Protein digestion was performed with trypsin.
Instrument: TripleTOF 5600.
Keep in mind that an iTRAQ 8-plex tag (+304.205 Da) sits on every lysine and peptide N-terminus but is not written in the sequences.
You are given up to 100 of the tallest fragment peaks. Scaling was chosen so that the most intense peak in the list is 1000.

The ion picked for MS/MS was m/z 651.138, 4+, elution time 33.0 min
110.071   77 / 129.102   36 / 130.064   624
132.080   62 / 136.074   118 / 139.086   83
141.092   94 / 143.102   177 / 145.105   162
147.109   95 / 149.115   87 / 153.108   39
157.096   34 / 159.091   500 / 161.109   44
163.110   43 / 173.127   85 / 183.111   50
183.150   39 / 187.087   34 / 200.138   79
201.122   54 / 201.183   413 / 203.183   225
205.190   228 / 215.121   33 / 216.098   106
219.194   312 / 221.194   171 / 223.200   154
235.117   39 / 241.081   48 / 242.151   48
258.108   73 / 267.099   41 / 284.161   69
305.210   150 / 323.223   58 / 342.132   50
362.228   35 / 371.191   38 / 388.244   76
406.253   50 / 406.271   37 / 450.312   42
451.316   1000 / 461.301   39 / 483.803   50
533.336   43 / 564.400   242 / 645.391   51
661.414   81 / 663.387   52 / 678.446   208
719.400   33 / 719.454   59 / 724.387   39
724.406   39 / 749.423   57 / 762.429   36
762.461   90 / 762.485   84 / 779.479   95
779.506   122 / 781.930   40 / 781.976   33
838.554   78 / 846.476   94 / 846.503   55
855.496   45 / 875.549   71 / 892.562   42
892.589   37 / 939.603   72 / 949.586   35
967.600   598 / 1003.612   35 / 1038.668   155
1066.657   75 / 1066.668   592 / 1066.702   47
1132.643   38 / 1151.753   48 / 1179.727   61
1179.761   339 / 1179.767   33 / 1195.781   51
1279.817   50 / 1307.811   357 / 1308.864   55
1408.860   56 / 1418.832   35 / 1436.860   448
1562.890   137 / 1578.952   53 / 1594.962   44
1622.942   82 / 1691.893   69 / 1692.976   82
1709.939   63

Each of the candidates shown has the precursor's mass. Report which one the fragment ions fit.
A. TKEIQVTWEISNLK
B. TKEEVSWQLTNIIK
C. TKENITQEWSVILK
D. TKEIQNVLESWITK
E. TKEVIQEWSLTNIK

E = TKEVIQEWSLTNIK.

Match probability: 99%
What each peak is: 159.091 imm W; 173.127 internal SL-CO; 183.111 internal SL-H2O; 201.122 internal SL; 216.098 internal TN; 242.151 internal IQ; 258.108 internal QE; 305.210 cleaved tag; 371.191 internal IQE; 406.253 b1; 451.316 y1; 564.400 y2; 661.414 y3-NH3; 678.446 y3; 762.461 y4-NH3; 779.506 y4; 838.554 b2; 846.476 b9-H2O^2; 855.496 b9^2; 875.549 y5-NH3; 892.589 y5; 939.603 a3; 949.586 b3-H2O; 967.600 b3; 1038.668 a4; 1066.668 b4; 1151.753 a5; 1179.761 b5; 1279.817 a6; 1307.811 b6; 1408.860 a7; 1418.832 b7-H2O; 1436.860 b7; 1622.942 b8; 1709.939 b9